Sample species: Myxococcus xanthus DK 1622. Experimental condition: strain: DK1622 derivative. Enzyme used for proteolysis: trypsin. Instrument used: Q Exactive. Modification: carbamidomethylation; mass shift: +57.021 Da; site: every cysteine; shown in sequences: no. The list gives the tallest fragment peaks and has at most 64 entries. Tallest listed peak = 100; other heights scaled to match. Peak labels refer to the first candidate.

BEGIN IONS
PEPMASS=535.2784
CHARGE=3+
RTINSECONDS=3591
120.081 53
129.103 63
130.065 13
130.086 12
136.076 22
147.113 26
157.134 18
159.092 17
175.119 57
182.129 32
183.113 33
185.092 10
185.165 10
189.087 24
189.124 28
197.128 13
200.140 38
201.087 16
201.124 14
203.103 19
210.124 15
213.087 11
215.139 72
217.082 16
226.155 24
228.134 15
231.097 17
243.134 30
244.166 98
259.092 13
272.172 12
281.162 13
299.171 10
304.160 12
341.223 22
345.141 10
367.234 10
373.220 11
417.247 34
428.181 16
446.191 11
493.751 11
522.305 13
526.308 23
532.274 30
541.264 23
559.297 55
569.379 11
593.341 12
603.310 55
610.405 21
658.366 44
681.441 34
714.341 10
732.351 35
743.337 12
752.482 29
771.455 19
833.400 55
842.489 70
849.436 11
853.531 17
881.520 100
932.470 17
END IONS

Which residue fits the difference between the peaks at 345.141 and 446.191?
gap=101.050; residue=threonine (T); residue mass=101.048

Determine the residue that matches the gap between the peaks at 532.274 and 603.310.
The residue matching the gap of 71.036 is alanine (A), residue mass 71.037.

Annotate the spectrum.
{"y1": 175.119, "a2": 189.087, "b2": 217.082, "y2": 304.160, "b3": 345.141, "y3": 417.247, "b4-H2O": 428.181, "b4": 446.191, "y4": 532.274, "b5-H2O": 541.264, "y5": 603.310, "y6-H2O": 714.341, "y6": 732.351, "y7": 833.400, "y8": 932.470}

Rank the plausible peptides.
#1 SEQTLIVTEADLER (99%)
Further peaks fit a co-eluting peptide: QVALVWTPR (2+, m/z 535.31): b2 228.134, y2 272.172, b3 299.171, y3 373.220, y4 559.297, y5 658.366, y6 771.455, y7 842.489